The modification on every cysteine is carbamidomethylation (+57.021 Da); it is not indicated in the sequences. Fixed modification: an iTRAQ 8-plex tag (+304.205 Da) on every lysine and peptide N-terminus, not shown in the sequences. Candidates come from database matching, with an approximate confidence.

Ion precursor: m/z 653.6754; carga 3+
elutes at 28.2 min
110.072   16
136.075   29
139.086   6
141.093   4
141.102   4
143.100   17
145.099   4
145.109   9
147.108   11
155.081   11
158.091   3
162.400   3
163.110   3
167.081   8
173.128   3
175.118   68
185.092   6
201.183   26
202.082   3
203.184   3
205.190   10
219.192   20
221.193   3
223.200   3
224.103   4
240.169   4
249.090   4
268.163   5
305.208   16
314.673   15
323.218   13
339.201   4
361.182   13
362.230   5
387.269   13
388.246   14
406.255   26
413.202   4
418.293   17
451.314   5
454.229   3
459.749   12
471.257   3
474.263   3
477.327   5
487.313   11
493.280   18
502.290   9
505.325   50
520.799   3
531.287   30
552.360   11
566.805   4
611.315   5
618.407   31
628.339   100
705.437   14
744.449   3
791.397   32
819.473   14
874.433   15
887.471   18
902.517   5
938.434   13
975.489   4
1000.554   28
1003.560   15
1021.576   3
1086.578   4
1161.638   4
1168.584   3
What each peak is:
628.339	y6
175.118	y1
505.325	b2
791.397	y7
618.407	b3
531.287	y5
136.075	imm. Y
406.255	b1
305.208	intact tag
314.673	y6^2+
1003.560	b8-H2O
874.433	y8-CH4SO
705.437	b4
819.473	b6
361.182	y3
938.434	y8
155.081	PG internal
487.313	b2-H2O
611.315	y6-NH3
477.327	a2
902.517	b7-H2O
268.163	PGI internal
249.090	TM(+15.99) internal
975.489	y9-CH4SO
339.201	PGIA internal
1021.576	b8
202.082	SGG internal
744.449	b5-H2O
474.263	y4
158.091	y1-NH3
454.229	PGIAD internal
Putative peptide: TVLSGGTTM(+15.99)YPGIADR
Confidence in the match: near certain
Modifications: oxidation on M9
Formula: C77[13C]7H139N22[15N]O28S
Monoisotopic mass: 1958.0086 Da
Precursor error: -2.1 ppm
Matched intensity: 61%
Precursor neutral mass: 1958.004 Da
Peptide ends: one end was not made by the enzyme

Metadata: Material from Ctenopharyngodon idella was analysed. The protease here was trypsin. The measurements were made on Q Exactive.